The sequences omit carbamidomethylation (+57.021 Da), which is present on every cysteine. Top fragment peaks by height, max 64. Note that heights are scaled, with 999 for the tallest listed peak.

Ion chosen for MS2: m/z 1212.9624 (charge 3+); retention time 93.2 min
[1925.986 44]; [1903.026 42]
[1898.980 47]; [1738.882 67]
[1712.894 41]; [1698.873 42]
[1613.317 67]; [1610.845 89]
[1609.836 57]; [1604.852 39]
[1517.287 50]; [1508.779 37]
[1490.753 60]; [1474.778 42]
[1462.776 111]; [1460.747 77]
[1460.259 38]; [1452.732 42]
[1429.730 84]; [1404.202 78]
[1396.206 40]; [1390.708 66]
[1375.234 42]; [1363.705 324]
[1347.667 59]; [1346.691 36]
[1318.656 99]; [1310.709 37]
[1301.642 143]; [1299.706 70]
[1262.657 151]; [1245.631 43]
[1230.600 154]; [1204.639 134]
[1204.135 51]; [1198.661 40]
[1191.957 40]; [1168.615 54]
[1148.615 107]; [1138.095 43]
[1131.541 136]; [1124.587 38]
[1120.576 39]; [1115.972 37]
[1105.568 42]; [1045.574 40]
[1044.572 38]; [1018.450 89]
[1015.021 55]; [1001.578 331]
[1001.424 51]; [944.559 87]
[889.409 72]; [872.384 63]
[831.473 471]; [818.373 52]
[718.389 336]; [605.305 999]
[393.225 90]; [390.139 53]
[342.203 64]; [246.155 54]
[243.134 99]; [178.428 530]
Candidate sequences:
* LEVANM[Dioxidation]QAELVAKPSVSVEFVTNM[Oxidation]GIIIPDFAR	0.85
PTMs: dioxidation on M6 and oxidation on M24
Elemental formula: C161H262N40O51S2
Monoisotopic mass: 3635.8579 Da
Explained intensity: 74%
Bond coverage: 23 of 32
Protein match: Apolipoprotein B-100 (APOB, P04114)
Precursor neutral mass: 3635.865 Da
Order not shown by the fragments: L1-E2, A4-Q7, P14-V16, S17-V18, P29-D30, A32-R33
Interpreted peaks:
[1925.986 44] unassigned; [1903.026 42] unassigned
[1898.980 47] b18; [1738.882 67] y15
[1712.894 41] b16; [1698.873 42] unassigned
[1613.317 67] unassigned; [1610.845 89] y14 isotope
[1609.836 57] y14; [1604.852 39] unassigned
[1517.287 50] unassigned; [1508.779 37] b14-H2O
[1490.753 60] unassigned; [1474.778 42] unassigned
[1462.776 111] y13; [1460.747 77] unassigned
[1460.259 38] b27++; [1452.732 42] unassigned
[1429.730 84] b13; [1404.202 78] unassigned
[1396.206 40] unassigned; [1390.708 66] unassigned
[1375.234 42] unassigned; [1363.705 324] y12
[1347.667 59] unassigned; [1346.691 36] y12-NH3
[1318.656 99] b24++; [1310.709 37] unassigned
[1301.642 143] b12; [1299.706 70] y12-CH4SO
[1262.657 151] y11; [1245.631 43] y11-NH3
[1230.600 154] b11; [1204.639 134] y22++ isotope
[1204.135 51] y22++; [1198.661 40] y11-CH4SO
[1191.957 40] unassigned; [1168.615 54] y21++
[1148.615 107] y10; [1138.095 43] unassigned
[1131.541 136] b10; [1124.587 38] unassigned
[1120.576 39] unassigned; [1115.972 37] unassigned
[1105.568 42] unassigned; [1045.574 40] unassigned
[1044.572 38] unassigned; [1018.450 89] b9
[1015.021 55] unassigned; [1001.578 331] y9
[1001.424 51] b9-NH3; [944.559 87] y8
[889.409 72] b8; [872.384 63] b8-NH3
[831.473 471] y7; [818.373 52] b7
[718.389 336] y6; [605.305 999] y5
[393.225 90] y3; [390.139 53] unassigned
[342.203 64] b3; [246.155 54] y2
[243.134 99] b2; [178.428 530] unassigned

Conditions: The sample analysed here came from Homo sapiens. Sample details: material: synovial fluid, immunoprecipitated; clinical group: rheumatoid arthritis. The digesting enzyme was trypsin. Setup: Orbitrap Fusion Lumos, HCD.